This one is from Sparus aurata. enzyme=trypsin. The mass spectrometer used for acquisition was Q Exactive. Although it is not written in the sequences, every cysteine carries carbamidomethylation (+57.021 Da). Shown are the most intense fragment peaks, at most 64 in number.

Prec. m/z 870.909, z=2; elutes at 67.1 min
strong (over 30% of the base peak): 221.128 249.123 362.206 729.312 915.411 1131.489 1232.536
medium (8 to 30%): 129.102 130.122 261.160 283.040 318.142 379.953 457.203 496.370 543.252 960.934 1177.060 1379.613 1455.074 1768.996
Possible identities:
  TFLFTSESVGEGHSDK (0.90)
Share of listed intensity explained: 71%
Backbone bonds with an ion: 7 of 15
Protein's organism: Sparus aurata
Order not shown by the fragments: T1-F2, S6-E7, S8-V9, G10-E11, G12-K16
Matched peaks:
129.102,y1-H2O
221.128,a2
249.123,b2
261.160,int. FL
362.206,b3
543.252,y5
729.312,y7
915.411,y9
1131.489,y11
1232.536,y12
1379.613,y13